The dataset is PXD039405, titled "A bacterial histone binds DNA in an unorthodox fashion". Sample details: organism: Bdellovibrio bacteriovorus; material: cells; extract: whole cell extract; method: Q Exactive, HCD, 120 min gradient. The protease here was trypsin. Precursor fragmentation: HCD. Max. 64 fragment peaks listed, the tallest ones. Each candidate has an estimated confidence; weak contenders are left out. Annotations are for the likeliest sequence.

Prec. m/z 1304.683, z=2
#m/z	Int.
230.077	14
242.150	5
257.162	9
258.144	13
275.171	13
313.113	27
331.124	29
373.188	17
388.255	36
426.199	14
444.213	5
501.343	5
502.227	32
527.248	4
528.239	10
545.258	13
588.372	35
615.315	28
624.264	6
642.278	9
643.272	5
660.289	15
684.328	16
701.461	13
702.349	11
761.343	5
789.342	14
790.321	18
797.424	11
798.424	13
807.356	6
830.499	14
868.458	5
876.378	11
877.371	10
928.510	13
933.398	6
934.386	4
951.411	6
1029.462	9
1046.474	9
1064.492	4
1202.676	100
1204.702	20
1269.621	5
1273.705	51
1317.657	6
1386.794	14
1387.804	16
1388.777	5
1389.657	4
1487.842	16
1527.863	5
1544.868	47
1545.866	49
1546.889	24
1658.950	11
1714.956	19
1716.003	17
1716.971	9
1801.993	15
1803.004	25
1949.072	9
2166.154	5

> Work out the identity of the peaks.
275.171: y2 +QK | 388.255: y3 +I | 501.343: y4 +I | 588.372: y5 +S | 701.461: y6 +I | 830.499: y7 +E | 1202.676: y10 +PFQ | 1273.705: y11 +A | 1386.794: y12 +L | 1487.842: y13 +T | 1544.868: y14 +G | 1714.956: y16 +GL | 1801.993: y17 +S | 1949.072: y18 +F | 230.077: b2 +DN | 331.124: b3 +T | 444.213: b4 +L | 545.258: b5 +T | 660.289: b6 +D | 807.356: b7 +F | 951.411: b9 +SG | 1064.492: b10 +L | 257.162: y2-H2O | 258.144: y2-NH3 | 1527.863: y14-NH3 | 313.113: b3-H2O | 426.199: b4-H2O | 527.248: b5-H2O | 528.239: b5-NH3 | 642.278: b6-H2O | 789.342: b7-H2O | 790.321: b7-NH3 | 876.378: b8-H2O | 877.371: b8-NH3 | 933.398: b9-H2O | 934.386: b9-NH3 | 1046.474: b10-H2O | 1389.657: b14-NH3 | 242.150: int IQ | 373.188: int PFQ | 502.227: int PFQE | 615.315: int PFQEI | 702.349: int PFQEIS | 1387.804: y12 M+1 | 1545.866: y14 M+1 | 1803.004: y17 M+1

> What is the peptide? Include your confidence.
DNTLTDFSGLGTLAPFQEISIIQK (0.99)